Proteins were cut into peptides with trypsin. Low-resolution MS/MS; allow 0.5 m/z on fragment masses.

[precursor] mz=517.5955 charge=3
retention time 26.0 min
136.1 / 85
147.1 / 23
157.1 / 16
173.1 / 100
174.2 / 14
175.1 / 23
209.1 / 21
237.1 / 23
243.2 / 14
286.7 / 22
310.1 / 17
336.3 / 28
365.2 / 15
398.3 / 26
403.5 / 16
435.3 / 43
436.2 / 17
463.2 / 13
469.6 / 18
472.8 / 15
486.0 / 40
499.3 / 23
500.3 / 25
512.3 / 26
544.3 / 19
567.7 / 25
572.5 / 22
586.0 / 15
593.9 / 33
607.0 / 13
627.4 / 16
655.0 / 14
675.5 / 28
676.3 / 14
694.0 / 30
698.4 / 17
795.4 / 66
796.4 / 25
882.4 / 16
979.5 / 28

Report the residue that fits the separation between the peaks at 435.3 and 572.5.
Gap: 137.2 | Match: histidine (H) | Residue mass: 137.1

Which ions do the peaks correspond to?
175.1 y(1) | 512.3 y(4) | 627.4 y(5) | 698.4 y(6) | 795.4 y(7) | 398.3 y(7)++ | 882.4 y(8) | 979.5 y(9) | 237.1 b(2) | 336.3 b(3) | 435.3 b(4) | 572.5 b(5) | 286.7 b(5)++ | 463.2 b(9)++ | 157.1 y(1)-H2O | 544.3 a(5) | 136.1 immonium Y | 436.2 b(4) iso1 | 796.4 y(7) iso1

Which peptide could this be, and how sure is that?
HVVVHPSPADYSSR (secure, 99%)

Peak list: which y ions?
y1, y4, y5, y6, y7, y8 and y9.

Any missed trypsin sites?
No missed cleavages.

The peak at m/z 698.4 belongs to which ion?
You are looking at y(6) at m/z 698.4, which corresponds to the last 6 residues (ADYSSR), charge 1+.

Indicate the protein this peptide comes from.
Ataxin-1 (Atxn1, P54254), residues 336 to 349.